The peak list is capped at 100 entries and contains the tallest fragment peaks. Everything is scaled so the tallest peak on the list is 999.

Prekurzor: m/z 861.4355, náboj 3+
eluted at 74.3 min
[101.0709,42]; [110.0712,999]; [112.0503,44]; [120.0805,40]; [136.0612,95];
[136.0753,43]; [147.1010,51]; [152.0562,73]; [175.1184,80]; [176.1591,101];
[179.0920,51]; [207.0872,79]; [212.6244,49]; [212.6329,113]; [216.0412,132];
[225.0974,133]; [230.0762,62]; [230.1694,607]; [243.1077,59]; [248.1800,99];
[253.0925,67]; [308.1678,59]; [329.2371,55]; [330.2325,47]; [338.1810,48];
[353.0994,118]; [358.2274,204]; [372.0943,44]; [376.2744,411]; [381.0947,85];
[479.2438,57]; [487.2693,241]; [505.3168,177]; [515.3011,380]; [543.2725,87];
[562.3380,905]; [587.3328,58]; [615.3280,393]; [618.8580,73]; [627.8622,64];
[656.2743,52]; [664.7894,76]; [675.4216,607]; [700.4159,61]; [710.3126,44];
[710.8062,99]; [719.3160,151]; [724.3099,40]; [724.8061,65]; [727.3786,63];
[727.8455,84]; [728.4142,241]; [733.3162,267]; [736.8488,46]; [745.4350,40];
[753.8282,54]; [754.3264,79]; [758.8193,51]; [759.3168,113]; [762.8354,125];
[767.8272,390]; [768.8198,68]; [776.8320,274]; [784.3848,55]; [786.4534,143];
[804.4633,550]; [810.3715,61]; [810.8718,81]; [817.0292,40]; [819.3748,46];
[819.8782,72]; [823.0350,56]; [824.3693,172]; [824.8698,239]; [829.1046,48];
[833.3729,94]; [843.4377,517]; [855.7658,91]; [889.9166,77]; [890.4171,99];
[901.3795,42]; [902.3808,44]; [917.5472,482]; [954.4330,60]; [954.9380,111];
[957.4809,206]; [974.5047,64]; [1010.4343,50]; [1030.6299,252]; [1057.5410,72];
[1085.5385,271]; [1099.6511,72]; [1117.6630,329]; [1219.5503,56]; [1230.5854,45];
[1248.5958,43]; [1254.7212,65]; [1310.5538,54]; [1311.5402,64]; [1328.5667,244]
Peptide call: [TMT6plex]-QEQIDNQY[Phospho]HSLLELGEK[TMT6plex] 99%
Modified residues: a TMT 6/10/11-plex tag on the N-terminus, phosphorylation on Y8 and a TMT 6/10/11-plex tag on K17 | Elemental formula: C104[13C]8H179N26[15N]2O39P | Mass error: +0.6 ppm | Cleavages seen: 16 of 16 | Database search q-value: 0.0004
Assigned peaks:
m/z 376.2744: y1+
m/z 505.3168: y2+
m/z 562.3380: y3+
m/z 675.4216: y4+
m/z 804.4633: y5+
m/z 917.5472: y6+
m/z 1030.6299: y7+
m/z 1117.6630: y8+
m/z 1254.7212: y9+
m/z 627.8622: y9++
m/z 358.2274: b1+
m/z 487.2693: b2+
m/z 615.3280: b3+
m/z 728.4142: b4+
m/z 843.4377: b5+
m/z 957.4809: b6+
m/z 1085.5385: b7+
m/z 1328.5667: b8+
m/z 733.3162: b9++
m/z 776.8320: b10++
m/z 833.3729: b11++
m/z 889.9166: b12++
m/z 954.4330: b13++
m/z 786.4534: y5-H2O+
m/z 1099.6511: y8-H2O+
m/z 618.8580: y9-H2O++
m/z 1310.5538: b8-H2O+
m/z 1311.5402: b8-NH3+
m/z 724.3099: b9-H2O++
m/z 724.8061: b9-NH3++
m/z 767.8272: b10-H2O++
m/z 824.3693: b11-H2O++
m/z 330.2325: a1+
m/z 587.3328: a3+
m/z 700.4159: a4+
m/z 1057.5410: a7+
m/z 207.0872: internal-HS-H2O
m/z 225.0974: internal-HS
m/z 230.0762: internal-DN
m/z 243.1077: internal-NQ
m/z 338.1810: internal-HSL
m/z 353.0994: internal-Y[Phospho]H-CO
m/z 372.0943: internal-QY[Phospho]
m/z 381.0947: internal-Y[Phospho]H
m/z 101.0709: imm. Q
m/z 110.0712: imm. H
m/z 136.0753: imm. Y
m/z 216.0412: imm. Y(ph)
m/z 230.1694: tag ion
m/z 824.8698: b11-H2O++ 13C
m/z 890.4171: b12++ 13C
m/z 954.9380: b13++ 13C

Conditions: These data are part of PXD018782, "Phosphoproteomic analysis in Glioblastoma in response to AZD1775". The sample derives from Homo sapiens. Sample conditions: strain: patient-derived xenograft line GBM12; material: glioblastoma xenograft tumour tissue; health: glioblastoma; method: TMT5plex labelling. Protein cleavage by trypsin. Fragmentation mode: HCD.